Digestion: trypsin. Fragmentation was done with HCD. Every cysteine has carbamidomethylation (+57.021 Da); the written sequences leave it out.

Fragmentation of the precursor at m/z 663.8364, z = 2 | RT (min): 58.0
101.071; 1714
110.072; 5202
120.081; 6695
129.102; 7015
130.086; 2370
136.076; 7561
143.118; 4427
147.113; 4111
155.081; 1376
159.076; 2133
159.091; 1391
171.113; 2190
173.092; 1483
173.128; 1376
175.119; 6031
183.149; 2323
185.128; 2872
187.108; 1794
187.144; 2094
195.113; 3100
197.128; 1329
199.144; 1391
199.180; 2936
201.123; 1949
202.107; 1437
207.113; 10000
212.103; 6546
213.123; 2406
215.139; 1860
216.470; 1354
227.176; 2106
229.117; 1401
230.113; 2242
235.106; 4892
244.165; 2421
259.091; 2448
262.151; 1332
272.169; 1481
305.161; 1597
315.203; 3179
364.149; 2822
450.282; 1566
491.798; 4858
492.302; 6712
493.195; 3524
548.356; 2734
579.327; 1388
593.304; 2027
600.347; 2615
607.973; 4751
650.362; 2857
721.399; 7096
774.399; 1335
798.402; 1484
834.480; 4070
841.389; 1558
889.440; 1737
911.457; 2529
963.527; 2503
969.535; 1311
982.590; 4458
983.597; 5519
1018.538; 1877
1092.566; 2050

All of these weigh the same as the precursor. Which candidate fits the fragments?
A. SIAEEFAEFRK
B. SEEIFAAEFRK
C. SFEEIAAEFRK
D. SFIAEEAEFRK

The answer is C. How many b and y ions does each candidate match? 5 for A, 5 for B, 11 for C and 6 for D.

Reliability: 0.99
Fragment ions: 207.113 a2+, 721.399 y6+, 129.102 y1-H2O+, 120.081 F immonium, 235.106 b2+, 147.113 y1+, 834.480 y7+, 493.195 b4+, 650.362 y5+, 364.149 b3+, 963.527 y8+, 130.086 y1-NH3+, 1092.566 y9+, 450.282 y3+, 579.327 y4+